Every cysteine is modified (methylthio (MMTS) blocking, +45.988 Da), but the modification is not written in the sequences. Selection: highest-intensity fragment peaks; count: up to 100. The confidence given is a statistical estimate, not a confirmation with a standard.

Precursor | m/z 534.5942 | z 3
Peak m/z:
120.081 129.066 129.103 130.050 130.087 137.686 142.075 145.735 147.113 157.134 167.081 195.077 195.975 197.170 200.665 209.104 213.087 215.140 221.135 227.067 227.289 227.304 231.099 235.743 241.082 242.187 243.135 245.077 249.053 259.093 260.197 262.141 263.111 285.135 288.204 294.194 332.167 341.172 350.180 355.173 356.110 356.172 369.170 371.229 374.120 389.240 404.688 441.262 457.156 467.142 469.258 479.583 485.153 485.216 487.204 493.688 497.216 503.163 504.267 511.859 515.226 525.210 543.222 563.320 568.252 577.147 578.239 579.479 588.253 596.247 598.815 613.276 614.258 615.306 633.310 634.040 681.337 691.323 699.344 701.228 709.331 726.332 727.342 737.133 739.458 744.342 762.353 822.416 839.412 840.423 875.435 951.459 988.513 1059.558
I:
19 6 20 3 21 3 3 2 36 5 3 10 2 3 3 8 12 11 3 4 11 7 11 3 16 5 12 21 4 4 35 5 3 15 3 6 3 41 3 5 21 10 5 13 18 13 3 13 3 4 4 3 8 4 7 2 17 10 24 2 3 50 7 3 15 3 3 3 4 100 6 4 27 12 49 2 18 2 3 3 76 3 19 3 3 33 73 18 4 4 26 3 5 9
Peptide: EEFHAILEEDELK [high]
PTMs: none | Elemental formula: C71H108N16O26 | Calculated mass: 1600.7621 Da | Precursor mass error: -0.8 ppm | Explained intensity: 76% | Bonds covered: 11 of 12 | Source protein: ADP-ribosylation factor 3 (ARF3, P40940) | Protein positions: 105-117 | Order not fixed by the main ion series: none
Fragment matches:
m/z 596.247: b5-H2O
m/z 709.331: b6-H2O
m/z 762.353: y6
m/z 525.210: b4-H2O
m/z 633.310: y5
m/z 147.113: y1
m/z 260.197: y2
m/z 744.342: y6-H2O
m/z 614.258: b5
m/z 875.435: y7
m/z 504.267: y4
m/z 130.087: y1-NH3
m/z 245.077: int. ED
m/z 356.110: int. EED-H2O
m/z 129.103: y1-H2O
m/z 727.342: b6
m/z 120.081: immonium F
m/z 374.120: int. EED
m/z 822.416: b7-H2O
m/z 241.082: b2-H2O
m/z 285.135: int. FH
m/z 371.229: y3-H2O
m/z 389.240: y3
m/z 243.135: int. LE
m/z 615.306: y5-H2O
m/z 231.099: a2
m/z 215.140: int. LE-CO
m/z 503.163: int. EEDE
m/z 356.172: int. FHA
m/z 1059.558: y9
m/z 209.104: int. HA
m/z 543.222: b4
m/z 487.204: int. LEED
m/z 598.815: y10²⁺
m/z 355.173: b6-H2O²⁺
m/z 242.187: y2-H2O
m/z 988.513: y8
m/z 840.423: b7
m/z 259.093: b2
m/z 227.067: int. ED-H2O
m/z 469.258: int. FHAI
m/z 485.216: int. EFHA
m/z 951.459: b8-H2O
m/z 699.344: a6
m/z 263.111: b4-H2O²⁺
m/z 515.226: a4

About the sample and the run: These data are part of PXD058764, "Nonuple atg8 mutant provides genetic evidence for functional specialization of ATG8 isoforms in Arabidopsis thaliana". Sample origin: Arabidopsis thaliana. Recorded for this sample: strain: Col-0; material: seedlings, 7-day-old; extract: streptavidin pull-down of biotinylated proteins, on-bead trypsin digest. Digestion protease: trypsin. Mass spectrometer: Orbitrap Exploris 480. Fragmentation method: HCD.